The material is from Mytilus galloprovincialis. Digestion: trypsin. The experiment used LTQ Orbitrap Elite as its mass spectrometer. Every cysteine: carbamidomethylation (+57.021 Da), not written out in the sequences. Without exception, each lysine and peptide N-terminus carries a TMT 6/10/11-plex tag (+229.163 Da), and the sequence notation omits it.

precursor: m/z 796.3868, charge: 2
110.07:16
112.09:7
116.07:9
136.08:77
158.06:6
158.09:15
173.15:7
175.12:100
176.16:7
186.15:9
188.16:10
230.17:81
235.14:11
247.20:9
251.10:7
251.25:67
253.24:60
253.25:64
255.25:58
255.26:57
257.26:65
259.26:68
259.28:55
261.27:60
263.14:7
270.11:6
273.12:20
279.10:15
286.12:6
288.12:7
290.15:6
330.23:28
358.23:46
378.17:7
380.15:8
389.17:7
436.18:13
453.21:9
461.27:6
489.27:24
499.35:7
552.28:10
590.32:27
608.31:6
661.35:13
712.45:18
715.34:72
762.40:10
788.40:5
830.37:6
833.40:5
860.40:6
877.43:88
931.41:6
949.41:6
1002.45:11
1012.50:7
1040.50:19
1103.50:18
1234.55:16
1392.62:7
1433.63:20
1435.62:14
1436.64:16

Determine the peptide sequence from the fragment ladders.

The precursor ion at m/z 796.3868 carries charge 2+, so its neutral mass is 1590.759 Da.

y-ion ladder, read starting at the C-terminus, from H2O plus a proton (19.018):
y1 175.12: +156.10 = R
y2 290.15: +115.03 = D
y3 453.21: +163.06 = Y
y4 552.28: +99.07 = V
y5 715.34: +163.06 = Y
y6 830.37: +115.03 = D
y7 931.41: +101.04 = T
y8 1002.45: +71.04 = A
y9 1103.50: +101.05 = T
y10 1234.55: +131.05 = M
Delta mass, final y ion to intact peptide (MH+): 357.22 = Q with the terminal +229.16

b series from the N-terminal end, starting value H+ (1.007):
b1 358.23: +357.22 = Q with the terminal +229.16
b2 489.27: +131.04 = M
b3 590.32: +101.05 = T
b4 661.35: +71.03 = A
b5 762.40: +101.05 = T
b6 877.43: +115.03 = D
b7 1040.50: +163.07 = Y

The sequence assigned to this spectrum is QMTATDYVYDR, and its computed mass is 1590.755 Da.

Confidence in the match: 99%
Ions assigned: 112.09: imm R-17; 136.08: imm Y; 158.09: y1-17; 175.12: y1; 230.17: intact tag; 235.14: int(YV-28); 251.10: int(DY-28); 263.14: int(YV); 270.11: int(ATD-18); 273.12: y2-17; 279.10: int(DY); 288.12: int(ATD); 290.15: y2; 330.23: a1; 358.23: b1; 378.17: int(DYV); 380.15: int(TDY); 389.17: int(TATD); 436.18: y3-17; 453.21: y3; 461.27: a2; 489.27: b2; 552.28: y4; 590.32: b3; 661.35: b4; 715.34: y5; 762.40: b5; 830.37: y6; 860.40: b6-17; 877.43: b6; 931.41: y7; 1002.45: y8; 1012.50: a7; 1040.50: b7; 1103.50: y9; 1234.55: y10